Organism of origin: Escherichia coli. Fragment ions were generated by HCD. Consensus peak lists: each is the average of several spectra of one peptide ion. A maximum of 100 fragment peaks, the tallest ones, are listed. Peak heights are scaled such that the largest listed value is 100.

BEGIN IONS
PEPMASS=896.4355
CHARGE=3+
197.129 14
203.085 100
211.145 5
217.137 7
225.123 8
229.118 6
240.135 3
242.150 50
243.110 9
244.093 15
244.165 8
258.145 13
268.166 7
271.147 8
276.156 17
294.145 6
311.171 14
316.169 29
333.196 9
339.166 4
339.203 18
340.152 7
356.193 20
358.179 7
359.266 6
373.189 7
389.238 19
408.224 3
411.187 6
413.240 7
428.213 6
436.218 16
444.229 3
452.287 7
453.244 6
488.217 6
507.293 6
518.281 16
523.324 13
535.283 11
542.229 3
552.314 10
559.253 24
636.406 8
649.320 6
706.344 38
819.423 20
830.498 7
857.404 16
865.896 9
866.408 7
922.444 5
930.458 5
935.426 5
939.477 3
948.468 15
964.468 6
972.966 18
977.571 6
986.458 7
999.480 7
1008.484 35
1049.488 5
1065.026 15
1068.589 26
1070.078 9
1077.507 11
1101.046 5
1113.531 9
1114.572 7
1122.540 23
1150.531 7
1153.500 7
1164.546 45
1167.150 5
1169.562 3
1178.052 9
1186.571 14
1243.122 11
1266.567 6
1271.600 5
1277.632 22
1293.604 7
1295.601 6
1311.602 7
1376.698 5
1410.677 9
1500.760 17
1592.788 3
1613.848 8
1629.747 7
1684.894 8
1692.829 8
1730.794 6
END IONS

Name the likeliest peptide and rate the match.
AMLQDIATLTGGTVISEEIGMELEK with a potassium ion in place of a proton (+37.956 Da); the site is not settled
Probability correct: 99%

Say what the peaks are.
276.156 (y2); 389.238 (y3); 518.281 (y4); 649.320 (y5); 706.344 (y6); 819.423 (y7); 948.468 (y8); 1629.747 (y15); 1730.794 (y16); 865.896 (y16(2+)); 922.444 (y17(2+)); 972.966 (y18(2+)); 1008.484 (y19(2+)); 1065.026 (y20(2+)); 1122.540 (y21(2+)); 1186.571 (y22(2+)); 1243.122 (y23(2+)); 203.085 (b2); 316.169 (b3); 444.229 (b4); 559.253 (b5); 258.145 (y2-H2O); 930.458 (y8-H2O); 999.480 (y19-H2O(2+)); 1113.531 (y21-H2O(2+)); 1178.052 (y22-NH3(2+)); 542.229 (b5-NH3); 229.118 (internal DI); 242.150 (internal LQ); 244.093 (internal QD); 373.189 (internal MLQ); 428.213 (internal QDIA); 488.217 (internal MLQD); 866.408 (y16(2+) isotope)

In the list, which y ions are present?
y2, y3, y4, y5, y6, y7, y8, y15, y16, y17, y18, y19, y20, y21, y22 and y23.